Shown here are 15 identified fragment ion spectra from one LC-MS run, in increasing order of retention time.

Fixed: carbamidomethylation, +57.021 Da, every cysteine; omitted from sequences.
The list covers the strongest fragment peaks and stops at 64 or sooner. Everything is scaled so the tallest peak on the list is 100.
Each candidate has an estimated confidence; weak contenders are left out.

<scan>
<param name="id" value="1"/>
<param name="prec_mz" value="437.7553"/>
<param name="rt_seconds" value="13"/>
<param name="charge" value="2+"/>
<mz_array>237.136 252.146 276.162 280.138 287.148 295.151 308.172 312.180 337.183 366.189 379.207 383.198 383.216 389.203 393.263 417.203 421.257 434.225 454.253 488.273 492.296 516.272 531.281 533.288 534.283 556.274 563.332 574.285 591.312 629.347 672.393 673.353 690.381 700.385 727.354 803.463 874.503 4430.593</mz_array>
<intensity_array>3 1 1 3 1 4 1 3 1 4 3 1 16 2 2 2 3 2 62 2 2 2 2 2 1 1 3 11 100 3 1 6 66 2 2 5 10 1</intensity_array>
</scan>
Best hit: AIVHAAHR
Chance of being right: 99%
Modifications: none
Bond coverage: 7 of 7
Peak identities: 237.14 -> VH internal, 280.14 -> HAA internal, 295.15 -> y2-NH3, 308.17 -> VHA internal, 312.18 -> y2, 337.18 -> y6-NH3++, 366.19 -> y3-NH3, 379.21 -> VHAA internal, 383.22 -> y3, 393.26 -> a4, 417.20 -> HAAH internal, 421.26 -> b4, 454.25 -> y4, 492.30 -> b5, 563.33 -> b6, 574.29 -> y5-NH3, 591.31 -> y5, 672.39 -> a7, 673.35 -> y6-NH3, 690.38 -> y6, 700.39 -> b7, 803.46 -> y7, 874.50 -> parent

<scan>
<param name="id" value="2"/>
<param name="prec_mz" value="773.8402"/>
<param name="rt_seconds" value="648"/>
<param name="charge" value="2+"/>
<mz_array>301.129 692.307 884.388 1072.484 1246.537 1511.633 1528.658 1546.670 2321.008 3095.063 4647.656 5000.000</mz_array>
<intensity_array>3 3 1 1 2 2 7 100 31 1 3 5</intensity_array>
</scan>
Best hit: YHSSTSGDETTSFK
Chance of being right: 90%
Modifications: none
Bond coverage: 4 of 13
Peak identities: 301.13 -> b2, 692.31 -> y13++, 884.39 -> y8, 1072.48 -> y10, 1246.54 -> y12, 1546.67 -> parent

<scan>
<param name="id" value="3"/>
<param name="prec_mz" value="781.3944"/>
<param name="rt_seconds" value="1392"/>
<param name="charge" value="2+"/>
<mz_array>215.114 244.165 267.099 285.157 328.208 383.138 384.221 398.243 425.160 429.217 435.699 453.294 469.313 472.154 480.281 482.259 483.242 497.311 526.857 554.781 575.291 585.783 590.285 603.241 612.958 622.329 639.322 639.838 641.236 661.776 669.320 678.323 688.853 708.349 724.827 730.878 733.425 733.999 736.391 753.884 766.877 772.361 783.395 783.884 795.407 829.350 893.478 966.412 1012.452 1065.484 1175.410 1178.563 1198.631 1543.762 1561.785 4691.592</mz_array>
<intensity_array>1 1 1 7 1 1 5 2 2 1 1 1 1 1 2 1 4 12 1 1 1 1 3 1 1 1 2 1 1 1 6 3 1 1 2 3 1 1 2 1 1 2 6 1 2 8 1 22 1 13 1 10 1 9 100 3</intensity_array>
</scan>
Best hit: GQVVLVHCWGGHGR
Chance of being right: 99%
Modifications: only the fixed ones
Bond coverage: 8 of 13
Peak identities: 215.11 -> y2-NH3, 285.16 -> b3, 384.22 -> b4, 469.31 -> a5, 480.28 -> b5-NH3, 483.24 -> y5, 497.31 -> b5, 639.32 -> y11++, 669.32 -> y6, 688.85 -> y12++, 733.43 -> b7, 829.35 -> y7, 893.48 -> b8, 966.41 -> y8, 1065.48 -> y9, 1178.56 -> y10, 1561.79 -> parent

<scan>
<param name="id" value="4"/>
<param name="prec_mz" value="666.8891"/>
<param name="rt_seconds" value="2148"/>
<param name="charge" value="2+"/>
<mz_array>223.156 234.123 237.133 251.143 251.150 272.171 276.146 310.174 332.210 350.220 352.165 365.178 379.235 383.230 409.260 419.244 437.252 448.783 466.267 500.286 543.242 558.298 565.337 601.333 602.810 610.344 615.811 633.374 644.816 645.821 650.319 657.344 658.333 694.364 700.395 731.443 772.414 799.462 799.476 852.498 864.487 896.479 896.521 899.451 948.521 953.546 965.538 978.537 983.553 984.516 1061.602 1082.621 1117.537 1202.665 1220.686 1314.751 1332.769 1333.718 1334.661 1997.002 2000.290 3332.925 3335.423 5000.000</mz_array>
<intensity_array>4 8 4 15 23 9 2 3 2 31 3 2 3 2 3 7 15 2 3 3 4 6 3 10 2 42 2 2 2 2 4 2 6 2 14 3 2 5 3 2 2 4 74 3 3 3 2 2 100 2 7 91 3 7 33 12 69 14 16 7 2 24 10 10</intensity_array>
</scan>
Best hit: IHVSPVVTVEPR
Chance of being right: 99%
Modifications: none
Bond coverage: 9 of 11
Peak identities: 223.16 -> a2, 237.13 -> HV internal, 251.15 -> b2, 272.17 -> y2, 332.21 -> b3-H2O, 350.22 -> b3, 383.23 -> VSPV internal, 409.26 -> a4, 419.24 -> b4-H2O, 437.25 -> b4, 500.29 -> y4, 601.33 -> y5, 610.34 -> y11++, 633.37 -> b6, 700.40 -> y6, 799.46 -> y7, 896.52 -> y8, 965.54 -> y9-H2O, 983.55 -> y9, 1061.60 -> b10, 1082.62 -> y10, 1202.67 -> y11-NH3, 1332.77 -> parent

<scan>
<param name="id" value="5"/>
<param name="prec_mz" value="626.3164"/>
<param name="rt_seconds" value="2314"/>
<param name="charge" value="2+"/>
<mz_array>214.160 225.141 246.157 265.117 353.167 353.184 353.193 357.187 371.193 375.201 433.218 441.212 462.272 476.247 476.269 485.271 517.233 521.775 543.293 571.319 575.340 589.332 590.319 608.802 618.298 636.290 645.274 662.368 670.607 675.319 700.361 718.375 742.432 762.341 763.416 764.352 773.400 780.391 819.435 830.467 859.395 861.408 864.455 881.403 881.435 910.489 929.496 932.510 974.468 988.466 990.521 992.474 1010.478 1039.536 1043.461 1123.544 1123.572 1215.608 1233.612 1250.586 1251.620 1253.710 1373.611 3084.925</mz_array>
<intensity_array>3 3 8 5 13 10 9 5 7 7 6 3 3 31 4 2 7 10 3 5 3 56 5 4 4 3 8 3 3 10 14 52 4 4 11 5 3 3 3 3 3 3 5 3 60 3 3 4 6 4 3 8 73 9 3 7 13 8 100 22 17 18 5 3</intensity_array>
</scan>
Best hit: QLEYELTEAR
Chance of being right: 99%
Modifications: none
Bond coverage: 8 of 9
Peak identities: 246.16 -> y2, 353.18 -> b3-H2O, 357.19 -> y3-H2O, 371.19 -> b3, 375.20 -> y3, 476.25 -> y4, 517.23 -> b4-NH3, 571.32 -> y5-H2O, 589.33 -> y5, 700.36 -> y6-H2O, 718.38 -> y6, 881.44 -> y7, 988.47 -> b8-H2O, 992.47 -> y8-H2O, 1010.48 -> y8, 1123.57 -> y9, 1251.62 -> parent

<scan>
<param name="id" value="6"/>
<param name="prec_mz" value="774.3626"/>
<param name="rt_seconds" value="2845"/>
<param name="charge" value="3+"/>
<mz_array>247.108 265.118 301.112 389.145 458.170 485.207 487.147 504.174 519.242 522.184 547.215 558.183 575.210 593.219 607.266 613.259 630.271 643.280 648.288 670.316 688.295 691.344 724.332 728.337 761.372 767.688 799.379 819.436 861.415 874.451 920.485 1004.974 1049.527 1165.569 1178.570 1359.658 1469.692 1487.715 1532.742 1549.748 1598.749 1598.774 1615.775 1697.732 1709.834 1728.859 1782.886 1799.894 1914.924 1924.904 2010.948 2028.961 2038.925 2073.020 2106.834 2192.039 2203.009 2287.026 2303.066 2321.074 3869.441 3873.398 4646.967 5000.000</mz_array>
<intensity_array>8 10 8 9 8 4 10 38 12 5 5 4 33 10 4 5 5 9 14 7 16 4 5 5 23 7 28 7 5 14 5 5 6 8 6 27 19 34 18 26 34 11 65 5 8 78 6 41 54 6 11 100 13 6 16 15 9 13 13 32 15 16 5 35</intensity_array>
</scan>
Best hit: EYNDALQQGHGAYLLEQDEK
Chance of being right: 99%
Modifications: none
Bond coverage: 14 of 19
Peak identities: 265.12 -> a2, 389.15 -> b3-H2O, 504.17 -> b4-H2O, 519.24 -> y4, 522.18 -> b4, 575.21 -> b5-H2O, 593.22 -> b5, 607.27 -> b11++, 630.27 -> y5-H2O, 648.29 -> y5, 688.30 -> b6-H2O, 761.37 -> y6, 799.38 -> y14-H2O++, 874.45 -> y7, 1165.57 -> y10, 1359.66 -> y12, 1469.69 -> y13-H2O, 1487.72 -> y13, 1598.75 -> y14-NH3, 1615.78 -> y14, 1728.86 -> y15, 1799.89 -> y16, 1914.92 -> y17, 2010.95 -> y18-H2O, 2028.96 -> y18, 2192.04 -> y19, 2321.07 -> parent

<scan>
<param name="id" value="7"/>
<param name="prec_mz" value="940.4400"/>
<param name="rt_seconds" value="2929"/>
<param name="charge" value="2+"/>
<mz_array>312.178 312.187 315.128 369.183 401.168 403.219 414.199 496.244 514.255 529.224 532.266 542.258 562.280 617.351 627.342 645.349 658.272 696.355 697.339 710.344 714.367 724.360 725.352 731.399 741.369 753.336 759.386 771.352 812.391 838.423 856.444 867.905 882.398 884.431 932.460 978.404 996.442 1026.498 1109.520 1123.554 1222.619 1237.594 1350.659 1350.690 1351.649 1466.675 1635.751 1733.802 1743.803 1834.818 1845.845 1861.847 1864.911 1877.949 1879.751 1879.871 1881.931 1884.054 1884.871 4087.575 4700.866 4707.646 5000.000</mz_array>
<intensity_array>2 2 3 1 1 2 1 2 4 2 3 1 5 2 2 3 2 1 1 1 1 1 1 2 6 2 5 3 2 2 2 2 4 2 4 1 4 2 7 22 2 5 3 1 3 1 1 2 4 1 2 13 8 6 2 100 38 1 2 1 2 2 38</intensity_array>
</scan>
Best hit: ANEVDEILNGDDEKYR
Chance of being right: 90%
Modifications: none
Bond coverage: 8 of 15
Peak identities: 315.13 -> b3, 414.20 -> b4, 529.22 -> b5, 658.27 -> b6, 710.34 -> y5, 753.34 -> b7-H2O, 771.35 -> b7, 856.44 -> a8, 882.40 -> y7, 884.43 -> b8, 996.44 -> y8, 1109.52 -> y9, 1222.62 -> y10, 1351.65 -> y11, 1466.68 -> y12, 1879.87 -> parent

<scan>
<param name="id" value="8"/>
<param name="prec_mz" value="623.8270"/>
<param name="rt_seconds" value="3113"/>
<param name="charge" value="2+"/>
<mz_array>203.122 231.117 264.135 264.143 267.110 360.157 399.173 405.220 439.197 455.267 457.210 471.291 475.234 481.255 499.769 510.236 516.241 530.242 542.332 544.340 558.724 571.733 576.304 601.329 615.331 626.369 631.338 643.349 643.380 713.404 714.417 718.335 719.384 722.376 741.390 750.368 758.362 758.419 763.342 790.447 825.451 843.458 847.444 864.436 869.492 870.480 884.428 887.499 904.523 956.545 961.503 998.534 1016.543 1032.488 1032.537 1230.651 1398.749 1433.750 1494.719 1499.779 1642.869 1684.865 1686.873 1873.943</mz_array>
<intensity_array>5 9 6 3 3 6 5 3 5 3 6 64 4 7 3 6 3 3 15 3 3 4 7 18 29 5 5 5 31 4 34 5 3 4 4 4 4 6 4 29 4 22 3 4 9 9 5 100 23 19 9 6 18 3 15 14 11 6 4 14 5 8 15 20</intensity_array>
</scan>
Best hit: VMEPFTAPNLK
Chance of being right: 99%
Modifications: none
Bond coverage: 6 of 10
Peak identities: 203.12 -> a2, 231.12 -> b2, 360.16 -> b3, 439.20 -> b4-H2O, 457.21 -> b4, 471.29 -> y4, 499.77 -> y9-H2O++, 542.33 -> y5, 643.38 -> y6, 758.36 -> b7-H2O, 790.45 -> y7, 869.49 -> y8-H2O, 870.48 -> y8-NH3, 887.50 -> y8, 998.53 -> y9-H2O, 1016.54 -> y9

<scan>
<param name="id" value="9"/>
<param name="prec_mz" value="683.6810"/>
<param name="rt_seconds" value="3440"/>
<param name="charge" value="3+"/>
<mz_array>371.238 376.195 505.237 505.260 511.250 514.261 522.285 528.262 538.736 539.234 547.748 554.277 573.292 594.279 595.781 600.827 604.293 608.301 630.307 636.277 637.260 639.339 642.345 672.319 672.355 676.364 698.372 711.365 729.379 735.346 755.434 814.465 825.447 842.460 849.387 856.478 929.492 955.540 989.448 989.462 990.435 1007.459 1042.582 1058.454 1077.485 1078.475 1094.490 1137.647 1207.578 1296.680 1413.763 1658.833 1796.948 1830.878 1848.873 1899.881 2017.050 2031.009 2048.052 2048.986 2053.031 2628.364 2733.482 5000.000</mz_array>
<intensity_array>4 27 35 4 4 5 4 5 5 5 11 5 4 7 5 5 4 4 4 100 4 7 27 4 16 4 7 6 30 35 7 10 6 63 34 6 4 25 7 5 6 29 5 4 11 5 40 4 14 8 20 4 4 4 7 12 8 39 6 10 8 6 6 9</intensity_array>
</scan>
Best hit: SLKEDVGLLSGTNVMEGSGR
Chance of being right: 99%
Modifications: none
Bond coverage: 11 of 19
Peak identities: 376.20 -> y4, 505.24 -> y5, 539.23 -> y11-NH3++, 547.75 -> y11++, 573.29 -> b5, 595.78 -> y12-NH3++, 600.83 -> b12++, 604.29 -> y12++, 636.28 -> y6, 672.36 -> b6, 698.37 -> b14-H2O++, 711.37 -> b7-H2O, 729.38 -> b7, 735.35 -> y7, 814.47 -> a8, 842.46 -> b8, 849.39 -> y8, 955.54 -> b9, 989.45 -> y10-H2O, 990.44 -> y10-NH3, 1007.46 -> y10, 1042.58 -> b10, 1094.49 -> y11, 1207.58 -> y12, 1296.68 -> b13-H2O, 1413.76 -> b14

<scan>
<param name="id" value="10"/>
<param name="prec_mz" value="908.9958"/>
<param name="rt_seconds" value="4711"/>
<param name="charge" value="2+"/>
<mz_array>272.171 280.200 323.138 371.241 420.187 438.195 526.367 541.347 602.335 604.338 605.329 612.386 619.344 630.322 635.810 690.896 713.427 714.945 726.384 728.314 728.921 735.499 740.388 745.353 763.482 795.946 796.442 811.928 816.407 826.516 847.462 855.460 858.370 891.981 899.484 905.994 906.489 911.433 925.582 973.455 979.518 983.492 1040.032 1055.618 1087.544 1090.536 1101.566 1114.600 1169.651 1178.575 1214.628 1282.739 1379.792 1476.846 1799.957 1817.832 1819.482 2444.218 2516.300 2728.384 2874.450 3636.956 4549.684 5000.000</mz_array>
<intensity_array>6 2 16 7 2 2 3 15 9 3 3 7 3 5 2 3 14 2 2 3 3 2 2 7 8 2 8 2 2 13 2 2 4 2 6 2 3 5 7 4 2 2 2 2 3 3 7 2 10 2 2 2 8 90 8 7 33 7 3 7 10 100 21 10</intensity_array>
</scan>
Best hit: EPNPPIDEVITAGIVPR
Chance of being right: 99%
Modifications: none
Bond coverage: 12 of 16
Peak identities: 272.17 -> y2, 323.14 -> b3-H2O, 371.24 -> y3, 420.19 -> b4-H2O, 438.20 -> b4, 541.35 -> y5, 612.39 -> y6, 630.32 -> b6-H2O, 713.43 -> y7, 745.35 -> b7-H2O, 795.95 -> y15++, 826.52 -> y8, 925.58 -> y9, 973.46 -> b9-H2O, 1087.54 -> b10-NH3, 1169.65 -> y11, 1282.74 -> y12, 1379.79 -> y13, 1476.85 -> y14

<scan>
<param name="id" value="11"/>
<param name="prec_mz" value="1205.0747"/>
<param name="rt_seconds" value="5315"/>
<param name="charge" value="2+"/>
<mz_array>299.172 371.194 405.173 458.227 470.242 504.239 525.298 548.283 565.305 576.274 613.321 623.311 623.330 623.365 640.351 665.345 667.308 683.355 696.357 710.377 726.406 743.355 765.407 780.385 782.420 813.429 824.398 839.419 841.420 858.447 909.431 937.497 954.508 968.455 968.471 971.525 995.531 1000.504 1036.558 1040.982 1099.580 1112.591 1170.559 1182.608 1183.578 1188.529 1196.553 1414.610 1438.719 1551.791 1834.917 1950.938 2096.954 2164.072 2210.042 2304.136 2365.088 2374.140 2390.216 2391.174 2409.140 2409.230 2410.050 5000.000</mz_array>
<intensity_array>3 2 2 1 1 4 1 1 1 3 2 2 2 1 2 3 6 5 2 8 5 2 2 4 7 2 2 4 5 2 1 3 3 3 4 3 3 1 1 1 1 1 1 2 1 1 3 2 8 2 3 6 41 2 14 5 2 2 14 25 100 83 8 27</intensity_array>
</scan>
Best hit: AQIPSWVNVDEFNELYVDDR
Chance of being right: 99%
Modifications: none
Bond coverage: 10 of 19
Peak identities: 405.17 -> y3, 470.24 -> PSWV internal, 504.24 -> y4, 665.35 -> b6-H2O, 667.31 -> y5, 683.36 -> b6, 780.39 -> y6, 782.42 -> b7, 909.43 -> y7, 995.53 -> b9, 1196.55 -> parent-NH3++, 1414.61 -> y11, 2096.95 -> y17, 2210.04 -> y18, 2409.14 -> parent

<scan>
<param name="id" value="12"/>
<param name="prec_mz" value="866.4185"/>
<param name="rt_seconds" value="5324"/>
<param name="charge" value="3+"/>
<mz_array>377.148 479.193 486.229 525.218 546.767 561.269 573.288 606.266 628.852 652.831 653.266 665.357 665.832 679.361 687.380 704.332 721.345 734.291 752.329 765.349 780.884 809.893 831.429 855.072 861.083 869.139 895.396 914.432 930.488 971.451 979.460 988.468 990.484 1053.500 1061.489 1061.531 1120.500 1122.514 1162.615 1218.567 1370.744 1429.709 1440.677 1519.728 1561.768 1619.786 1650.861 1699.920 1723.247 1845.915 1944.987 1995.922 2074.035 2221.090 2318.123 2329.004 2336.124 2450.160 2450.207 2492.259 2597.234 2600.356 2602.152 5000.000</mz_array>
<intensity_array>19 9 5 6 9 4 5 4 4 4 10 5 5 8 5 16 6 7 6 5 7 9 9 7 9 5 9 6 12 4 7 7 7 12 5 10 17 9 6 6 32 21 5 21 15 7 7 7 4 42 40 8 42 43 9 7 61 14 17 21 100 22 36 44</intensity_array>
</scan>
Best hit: FNDFEVNLVSEHIWSDDYLVR
Chance of being right: 99%
Modifications: none
Bond coverage: 10 of 20
Peak identities: 377.15 -> b3, 653.27 -> b5, 665.36 -> y5, 752.33 -> b6, 809.89 -> y13++, 979.46 -> b8, 1053.50 -> y8, 1061.49 -> b9-NH3, 1519.73 -> y12, 1845.92 -> y15, 1944.99 -> y16, 2074.04 -> y17, 2221.09 -> y18, 2318.12 -> y19-H2O, 2336.12 -> y19, 2450.16 -> y20, 2597.23 -> parent

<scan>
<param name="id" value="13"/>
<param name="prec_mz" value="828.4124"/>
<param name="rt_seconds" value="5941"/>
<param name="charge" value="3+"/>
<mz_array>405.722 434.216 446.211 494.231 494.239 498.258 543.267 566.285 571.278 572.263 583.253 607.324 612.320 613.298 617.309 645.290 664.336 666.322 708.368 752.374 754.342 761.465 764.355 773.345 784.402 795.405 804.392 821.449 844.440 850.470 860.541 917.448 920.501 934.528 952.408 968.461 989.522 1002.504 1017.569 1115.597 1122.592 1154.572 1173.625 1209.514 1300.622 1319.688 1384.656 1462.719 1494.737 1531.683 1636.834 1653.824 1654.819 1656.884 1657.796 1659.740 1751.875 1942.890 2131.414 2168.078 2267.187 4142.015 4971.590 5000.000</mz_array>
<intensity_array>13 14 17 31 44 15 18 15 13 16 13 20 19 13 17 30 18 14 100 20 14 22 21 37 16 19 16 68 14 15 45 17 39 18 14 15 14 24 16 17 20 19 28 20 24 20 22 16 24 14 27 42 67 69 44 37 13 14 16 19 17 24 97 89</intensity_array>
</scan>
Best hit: AMLEEAQGPINFTM(ox)LLTLFGDR
Chance of being right: 90%
Modifications: oxidation on M14
Bond coverage: 9 of 21
Peak identities: 494.24 -> y4, 607.32 -> y5, 645.29 -> b6, 708.37 -> y6, 773.35 -> b7, 821.45 -> y7, 934.53 -> y8, 1017.57 -> y9-CH4SO, 1154.57 -> b11, 1384.66 -> b13-H2O, 1531.68 -> b14-H2O, 1636.83 -> y14-NH3, 2168.08 -> y19

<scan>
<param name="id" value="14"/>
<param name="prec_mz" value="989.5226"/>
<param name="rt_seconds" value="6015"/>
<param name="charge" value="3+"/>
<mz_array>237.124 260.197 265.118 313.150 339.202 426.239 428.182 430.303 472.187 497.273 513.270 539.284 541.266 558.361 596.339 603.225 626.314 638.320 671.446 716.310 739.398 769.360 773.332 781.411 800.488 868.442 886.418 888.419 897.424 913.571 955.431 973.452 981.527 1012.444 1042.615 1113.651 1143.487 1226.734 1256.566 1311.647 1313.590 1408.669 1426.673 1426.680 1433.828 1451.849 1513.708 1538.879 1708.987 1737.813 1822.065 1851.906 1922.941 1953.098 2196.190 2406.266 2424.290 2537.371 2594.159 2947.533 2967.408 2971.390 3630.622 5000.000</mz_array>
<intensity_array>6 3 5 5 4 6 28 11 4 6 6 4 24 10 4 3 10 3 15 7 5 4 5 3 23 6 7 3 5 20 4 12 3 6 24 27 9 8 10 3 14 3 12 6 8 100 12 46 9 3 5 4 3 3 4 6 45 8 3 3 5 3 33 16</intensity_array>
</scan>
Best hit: YYLPM(ox)QEM(ox)LGVRPEVAEQEIQGLIK
Chance of being right: 90%
Modifications: oxidation on M5 and oxidation on M8
Bond coverage: 6 of 24
Peak identities: 260.20 -> y2, 430.30 -> y4, 558.36 -> y5, 671.45 -> y6, 800.49 -> y7, 1513.71 -> b12

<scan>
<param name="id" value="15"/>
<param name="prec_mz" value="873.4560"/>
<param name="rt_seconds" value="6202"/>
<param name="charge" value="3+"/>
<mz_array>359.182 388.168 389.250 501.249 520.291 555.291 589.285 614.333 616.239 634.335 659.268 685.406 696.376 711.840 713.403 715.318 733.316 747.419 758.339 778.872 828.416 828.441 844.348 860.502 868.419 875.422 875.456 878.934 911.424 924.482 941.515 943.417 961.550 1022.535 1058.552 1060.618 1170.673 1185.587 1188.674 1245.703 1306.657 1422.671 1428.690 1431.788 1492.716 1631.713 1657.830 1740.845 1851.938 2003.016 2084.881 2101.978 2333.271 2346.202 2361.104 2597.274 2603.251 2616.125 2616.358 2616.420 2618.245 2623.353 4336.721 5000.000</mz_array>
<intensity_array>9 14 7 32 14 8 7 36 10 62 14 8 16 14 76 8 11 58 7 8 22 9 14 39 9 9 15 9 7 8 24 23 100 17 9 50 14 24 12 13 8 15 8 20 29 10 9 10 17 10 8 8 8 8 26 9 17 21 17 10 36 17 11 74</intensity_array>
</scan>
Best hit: LCNLLVDIDEW(ox)GQVTVLNMLTR
Chance of being right: 98%
Modifications: oxidation on W11
Bond coverage: 10 of 21
Peak identities: 388.17 -> b3, 389.25 -> y3, 501.25 -> b4, 520.29 -> y4, 614.33 -> b5, 634.34 -> y5, 685.41 -> a6, 696.38 -> b6-NH3, 713.40 -> b6, 747.42 -> y6, 924.48 -> b8-NH3, 941.52 -> b8, 1185.59 -> b10

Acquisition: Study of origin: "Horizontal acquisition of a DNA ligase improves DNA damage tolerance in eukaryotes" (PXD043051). The sample comes from Adineta vaga. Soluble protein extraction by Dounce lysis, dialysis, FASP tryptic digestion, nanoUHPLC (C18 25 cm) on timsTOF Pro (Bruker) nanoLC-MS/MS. Conditions of this sample: material: whole animal soluble protein extract. The protease here was trypsin. The spectra were recorded on timsTOF Pro.